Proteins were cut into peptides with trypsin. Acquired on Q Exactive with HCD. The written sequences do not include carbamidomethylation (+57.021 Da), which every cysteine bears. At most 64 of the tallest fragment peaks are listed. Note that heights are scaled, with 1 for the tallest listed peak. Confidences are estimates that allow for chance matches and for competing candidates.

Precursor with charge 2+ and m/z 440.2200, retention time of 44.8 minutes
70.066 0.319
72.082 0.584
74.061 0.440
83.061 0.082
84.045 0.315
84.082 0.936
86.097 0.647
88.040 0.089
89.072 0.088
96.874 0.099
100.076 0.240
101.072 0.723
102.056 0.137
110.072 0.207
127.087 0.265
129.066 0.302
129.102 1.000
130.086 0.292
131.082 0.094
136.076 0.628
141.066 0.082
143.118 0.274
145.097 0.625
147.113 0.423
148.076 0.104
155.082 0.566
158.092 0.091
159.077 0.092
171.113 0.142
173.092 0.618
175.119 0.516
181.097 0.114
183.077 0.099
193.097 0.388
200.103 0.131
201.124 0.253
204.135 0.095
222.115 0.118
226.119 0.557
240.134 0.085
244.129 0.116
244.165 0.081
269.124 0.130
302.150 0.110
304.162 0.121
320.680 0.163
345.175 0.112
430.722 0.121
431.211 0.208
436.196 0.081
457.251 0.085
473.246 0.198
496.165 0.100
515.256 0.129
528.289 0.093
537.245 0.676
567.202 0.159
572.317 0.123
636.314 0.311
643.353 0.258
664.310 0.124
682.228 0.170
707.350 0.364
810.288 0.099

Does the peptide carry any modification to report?
Yes. To be listed: oxidation on M6.

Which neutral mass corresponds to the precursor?
878.425 Da, obtained as 2 × (m/z − 1.00728).

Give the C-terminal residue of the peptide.
Residue: arginine (R).

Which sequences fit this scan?
ATAVTM(+15.99)NR
Posterior probability: 99%

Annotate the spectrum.
y4 at 537.245 | a2 at 145.097 | b2 at 173.092 | V immonium at 72.082 | b2-H2O at 155.082 | b3-H2O at 226.119 | y1 at 175.119 | T immonium at 74.061 | y6 at 707.350 | y5 at 636.314 | y6-CH4SO at 643.353 | prec-H2O 2+ at 431.211 | y4-CH4SO at 473.246 | y4 2+ at 269.124 | y5-CH4SO at 572.317 | b3 at 244.129 | y6-H2O 2+ at 345.175 | y1-NH3 at 158.092 | y3 at 436.196

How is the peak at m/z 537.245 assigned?
The peak at m/z 537.245 is assigned to y4, which represents the last 4 residues (TMNR), charge 1+.

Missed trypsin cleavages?
Missed sites: 0.